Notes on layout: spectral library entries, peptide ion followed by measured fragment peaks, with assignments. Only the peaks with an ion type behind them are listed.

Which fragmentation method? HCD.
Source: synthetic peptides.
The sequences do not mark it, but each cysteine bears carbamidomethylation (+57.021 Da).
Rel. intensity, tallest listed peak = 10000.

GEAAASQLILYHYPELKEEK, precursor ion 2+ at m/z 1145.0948
129.102   641 "y1-H2O"
258.108   1416 "b3"
258.146   715 "y2-H2O"
276.157   810 "y2"
329.146   1468 "b4"
387.190   1232 "y3-H2O"
400.183   1041 "b5"
405.199   2009 "y3"
487.217   846 "b6"
533.294   2207 "y4"
615.280   1178 "b7"
646.382   1833 "y5"
710.354   1413 "b8-H2O"
728.361   2764 "b8"
841.444   3248 "b9"
872.473   7453 "y7"
901.992   946 "y14^2"
936.503   668 "b10-H2O"
945.511   1991 "y15^2"
954.518   2160 "b10"
1007.517   2963 "b18^2"
1016.542   1991 "y17^2"
1035.542   4756 "y8"
1052.064   1650 "y18^2"
1052.566   2925 "y18^2+i"
1072.053   3440 "b19^2"
1117.590   1364 "b11"
1136.092   5789 "precursor-H2O^2"
1136.585   10000 "precursor-NH3^2"
1172.592   6054 "y9"
1254.656   2585 "b12"
1335.651   4592 "y10"
1417.706   4043 "b13"
1448.748   5247 "y11"
1561.823   3021 "y12"
1674.915   1419 "y13"
1756.892   887 "b16"
1961.043   686 "y16"
Chance of being right: 99%